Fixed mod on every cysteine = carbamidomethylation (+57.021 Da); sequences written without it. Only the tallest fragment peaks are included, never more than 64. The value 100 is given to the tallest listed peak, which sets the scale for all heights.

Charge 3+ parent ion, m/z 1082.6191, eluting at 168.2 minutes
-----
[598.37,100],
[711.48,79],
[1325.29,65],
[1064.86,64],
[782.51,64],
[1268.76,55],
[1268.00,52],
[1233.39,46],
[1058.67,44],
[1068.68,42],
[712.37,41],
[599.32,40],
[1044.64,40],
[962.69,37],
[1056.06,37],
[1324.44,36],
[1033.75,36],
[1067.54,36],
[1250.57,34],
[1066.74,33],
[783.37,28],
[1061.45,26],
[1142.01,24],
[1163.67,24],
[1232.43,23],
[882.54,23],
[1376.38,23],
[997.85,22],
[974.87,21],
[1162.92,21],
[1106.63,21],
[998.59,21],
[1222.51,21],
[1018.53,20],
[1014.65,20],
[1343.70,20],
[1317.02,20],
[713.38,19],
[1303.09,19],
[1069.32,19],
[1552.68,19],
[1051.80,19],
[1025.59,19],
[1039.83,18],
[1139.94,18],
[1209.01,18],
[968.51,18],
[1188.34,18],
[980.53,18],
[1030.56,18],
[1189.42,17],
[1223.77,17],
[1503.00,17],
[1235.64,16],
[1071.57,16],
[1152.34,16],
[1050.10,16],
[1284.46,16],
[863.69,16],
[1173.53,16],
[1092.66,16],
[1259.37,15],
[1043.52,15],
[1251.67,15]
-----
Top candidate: LLVTVAGQVVSLAQGQ(+0.98)QVTVDGEAVALPVAVGR [very low]; LLVTVAGQVVSLAQGQQ(+0.98)VTVDGEAVALPVAVGR [very low]; LLVTVAGQVVSLAQ(+0.98)GQQVTVDGEAVALPVAVGR [very low]; LLVTVAGQVVSLAQGQQVTVDGEAVALPVAVGR with an M+1 precursor [very low]
Observed mass: 3244.835 Da
Peak identities under the best match: {"y6": 598.37, "y7": 711.48, "y8 or b8": 782.51, "b26(2+)": 1268.00, "y7 isotope": 712.37, "y6 isotope": 599.32, "y21(2+)": 1033.75, "b11": 1067.54, "b12-NH3": 1163.67, "b10": 980.53, "y13-H2O": 1235.64, "b26-H2O(2+)": 1259.37}

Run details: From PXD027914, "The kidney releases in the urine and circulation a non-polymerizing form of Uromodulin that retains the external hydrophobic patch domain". The sample comes from Homo sapiens. Sample conditions: method: Orbitrap Fusion Lumos, trypsin digest, CID. Enzyme used for proteolysis: trypsin. Fragmented by CID. Fragments were measured at unit resolution, so match them within 0.5 m/z.